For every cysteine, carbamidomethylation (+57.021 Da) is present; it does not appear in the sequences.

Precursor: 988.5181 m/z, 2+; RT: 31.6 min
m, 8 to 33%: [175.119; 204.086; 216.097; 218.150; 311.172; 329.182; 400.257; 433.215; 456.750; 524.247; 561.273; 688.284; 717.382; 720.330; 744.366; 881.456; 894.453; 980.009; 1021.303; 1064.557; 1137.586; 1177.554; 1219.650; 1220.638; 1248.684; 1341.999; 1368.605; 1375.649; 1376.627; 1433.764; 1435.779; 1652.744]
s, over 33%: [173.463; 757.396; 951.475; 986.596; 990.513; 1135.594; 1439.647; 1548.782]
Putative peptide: ITNVN[+0.9840]GGAIALGHPVGASGNR (secure, 99%)
PTMs: deamidation on N5
Formula: C83H138N28O28
Calculated monoisotopic mass: 1975.0235 Da
Explained intensity: 50%
Bond coverage: 13 of 20
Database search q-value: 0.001
Observed mass: 1975.022 Da
Residues whose order the peaks leave open: I1-T2, G6-A8, P14-V15, G16-A17, S18-N20
Assigned peaks:
175.119  y1
216.097  int TN
311.172  b3-H2O
329.182  b3
433.215  y4
561.273  y6
717.382  y16++
757.396  y8
881.456  y19++
894.453  y9
951.475  y10
980.009  prec-NH3++
1064.557  y11
1135.594  y12
1219.650  b13
1248.684  y13
1433.764  y16
1548.782  y17

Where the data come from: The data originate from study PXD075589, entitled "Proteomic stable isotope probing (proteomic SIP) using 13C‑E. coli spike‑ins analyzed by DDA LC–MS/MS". Benchmarking of proteomic stable isotope probing: peptides from E. coli grown with defined 13C enrichment (2%, 5%, 50%) were spiked into mouse fecal microbiome peptides at 10:1 or 100:1 ratios, in triplicate. The aim was to assess detection and atom% quantification of labeled peptides in a complex community background. The sample: organism: mouse gut microbiome with Escherichia coli spike-in; material: feces peptides spiked with E. coli peptides; treatment: 13C-labeled E. coli peptide spike-in; dose: 2 atom% 13C. Enzyme: trypsin. Run on Orbitrap Fusion, fragmented with HCD.